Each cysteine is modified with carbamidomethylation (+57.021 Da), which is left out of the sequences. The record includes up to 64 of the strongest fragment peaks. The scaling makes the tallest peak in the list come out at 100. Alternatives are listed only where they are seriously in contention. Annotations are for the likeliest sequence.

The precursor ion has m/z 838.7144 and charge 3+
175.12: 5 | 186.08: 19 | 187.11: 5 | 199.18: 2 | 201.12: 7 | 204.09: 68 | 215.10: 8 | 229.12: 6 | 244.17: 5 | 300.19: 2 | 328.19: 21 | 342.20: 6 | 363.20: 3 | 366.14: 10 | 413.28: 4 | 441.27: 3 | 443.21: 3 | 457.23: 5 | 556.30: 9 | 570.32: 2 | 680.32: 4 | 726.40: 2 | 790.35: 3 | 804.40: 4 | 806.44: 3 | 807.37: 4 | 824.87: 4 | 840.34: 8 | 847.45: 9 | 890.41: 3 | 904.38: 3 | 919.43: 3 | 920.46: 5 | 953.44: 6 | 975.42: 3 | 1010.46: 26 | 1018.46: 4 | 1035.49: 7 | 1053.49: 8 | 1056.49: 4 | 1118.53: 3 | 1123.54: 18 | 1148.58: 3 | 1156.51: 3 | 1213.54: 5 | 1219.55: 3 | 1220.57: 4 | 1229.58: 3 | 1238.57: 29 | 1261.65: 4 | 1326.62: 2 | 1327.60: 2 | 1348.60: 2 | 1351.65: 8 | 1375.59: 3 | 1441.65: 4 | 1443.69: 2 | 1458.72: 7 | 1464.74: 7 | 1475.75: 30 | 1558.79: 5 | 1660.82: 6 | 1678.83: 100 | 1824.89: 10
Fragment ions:
y1 +R 175.12
y3 +ST 363.20
y7 807.37
y8 +L 920.46
y9 +D 1035.49
y10 +I 1148.58
y11 +L 1261.65
b2 +VD 215.10
b3 +L 328.19
b4 +I 441.27
b5 +D 556.30
b7 +LG 726.40
y7-NH3 790.35
y9-NH3 1018.46
y12-NH3^2+ 680.32
a2 187.11
a3 300.19
a4 413.28
oxonium HexNAc-H2O 186.08
oxonium HexNAc 204.09
oxonium HexHexNAc 366.14
Y0 1475.75
Y1 1678.83
Y1+Fuc 1824.89
int. DL-CO 201.12
int. DL 229.12
int. DLI 342.20
int. DLID 457.23
Putative peptide: VDLIDLGLCN[+1038.3751]STR (probable)
Elemental formula: C101H172N20O51S
Monoisotopic mass: 2513.1201 Da
Precursor error: +0.5 ppm
Cleavages seen: 8 of 12
Measured neutral mass: 2513.121 Da
Residues the ladder does not order: V1-D2, L8-N10, S11-T12

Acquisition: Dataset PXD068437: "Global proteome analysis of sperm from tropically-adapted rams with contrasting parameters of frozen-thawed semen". Organism(s): Ovis aries. Label-free shotgun proteomics of sperm from tropically adapted hair rams classified as high or low semen freezability based on the loss of post-thaw motility. Each ram contributed two pooled sperm samples, from odd- and even-numbered collection days, each run in technical duplicate. The aim was to find proteins linked to sperm cryotolerance. Recorded for this sample: strain: hair sheep. Digestion was done with trypsin. Instrument used: Q Exactive Plus.